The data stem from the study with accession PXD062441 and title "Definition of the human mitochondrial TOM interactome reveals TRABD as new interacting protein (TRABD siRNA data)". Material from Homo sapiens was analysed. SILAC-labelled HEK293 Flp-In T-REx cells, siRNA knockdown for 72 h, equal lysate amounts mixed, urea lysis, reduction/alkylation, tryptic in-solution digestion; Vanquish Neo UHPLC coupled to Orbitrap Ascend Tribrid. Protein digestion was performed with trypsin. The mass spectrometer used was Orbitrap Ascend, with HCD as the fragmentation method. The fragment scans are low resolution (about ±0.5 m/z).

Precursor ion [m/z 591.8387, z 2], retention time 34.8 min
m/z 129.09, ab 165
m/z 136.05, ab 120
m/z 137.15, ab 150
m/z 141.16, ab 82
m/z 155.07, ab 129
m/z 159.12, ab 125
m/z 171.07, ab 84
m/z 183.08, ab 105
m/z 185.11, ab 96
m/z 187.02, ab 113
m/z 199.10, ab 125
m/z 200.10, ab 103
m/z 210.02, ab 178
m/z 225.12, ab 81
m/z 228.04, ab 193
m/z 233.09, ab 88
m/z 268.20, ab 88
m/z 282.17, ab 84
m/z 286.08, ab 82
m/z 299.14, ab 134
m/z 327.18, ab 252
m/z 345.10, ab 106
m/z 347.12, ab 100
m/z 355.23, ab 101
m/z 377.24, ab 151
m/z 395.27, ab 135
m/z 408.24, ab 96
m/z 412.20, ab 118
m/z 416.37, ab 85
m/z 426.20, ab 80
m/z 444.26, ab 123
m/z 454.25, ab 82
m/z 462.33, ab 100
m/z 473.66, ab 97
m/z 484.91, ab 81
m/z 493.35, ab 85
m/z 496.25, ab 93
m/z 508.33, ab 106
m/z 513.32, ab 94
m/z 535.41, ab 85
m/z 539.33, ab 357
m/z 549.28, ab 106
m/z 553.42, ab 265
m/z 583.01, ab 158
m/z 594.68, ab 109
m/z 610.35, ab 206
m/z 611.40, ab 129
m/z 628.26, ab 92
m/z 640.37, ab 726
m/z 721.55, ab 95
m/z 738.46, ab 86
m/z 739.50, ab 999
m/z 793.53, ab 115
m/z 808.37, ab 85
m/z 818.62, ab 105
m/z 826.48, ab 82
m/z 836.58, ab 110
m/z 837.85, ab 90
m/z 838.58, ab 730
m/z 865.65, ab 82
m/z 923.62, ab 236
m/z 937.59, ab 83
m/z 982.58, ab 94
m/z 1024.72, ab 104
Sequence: ASSVVVSGTPIR(+10.01), 99%
Precursor error: -1.3 ppm; Share of listed intensity explained: 46%; Cleavages seen: 9 of 11; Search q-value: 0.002; Source protein: Fumarylacetoacetase (FAH, P16930); Protein positions: 163-174; Residues the ladder does not order: A1-S2, P10-I11
Marked peaks: {"y1": 185.11, "y3": 395.27, "y4": 496.25, "y5": 553.42, "y6": 640.37, "y7": 739.50, "y8": 838.58, "y9": 937.59, "y10": 1024.72, "b2": 159.12, "b4": 345.10, "b5": 444.26, "y5-H2O": 535.41, "b2-H2O": 141.16, "b3-H2O": 228.04, "b4-H2O": 327.18, "b5-H2O": 426.20, "a5": 416.37, "prec-H2O++": 583.01}